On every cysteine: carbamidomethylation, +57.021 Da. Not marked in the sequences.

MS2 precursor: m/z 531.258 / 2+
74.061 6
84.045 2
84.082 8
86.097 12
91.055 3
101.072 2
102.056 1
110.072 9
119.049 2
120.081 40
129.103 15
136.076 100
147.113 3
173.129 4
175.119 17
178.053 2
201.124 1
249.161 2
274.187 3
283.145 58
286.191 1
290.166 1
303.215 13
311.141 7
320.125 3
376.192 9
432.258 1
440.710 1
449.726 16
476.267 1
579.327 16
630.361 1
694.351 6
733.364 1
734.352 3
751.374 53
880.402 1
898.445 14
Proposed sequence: YFGDFEKR
Conf.: very strong
PTMs: none; Elemental formula: C50H68N12O14; Share of listed intensity explained: 84%; Backbone bonds with an ion: 7 of 7
Fragment annotation:
Imm-E-H2O	84.045
Imm-K-NH3	84.082
Imm-E	102.056
Imm-F	120.081
Imm-Y	136.076
y1+	175.119
a2+	283.145
y2-NH3+	286.191
y4++	290.166
y2+	303.215
b2+	311.141
int(FGD)	320.125
y6++	376.192
y3+	432.258
y7++	449.726
y4+	579.327
y5+	694.351
y6-H2O+	733.364
y6-NH3+	734.352
y6+	751.374
y7+	898.445

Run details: Sample from Homo sapiens. Conditions of this sample: treatment: SP1 motif DNA; method: label-free; reduction/alkylation: DTT and iodoacetamide. Digestion was done with trypsin. Fragmentation by HCD.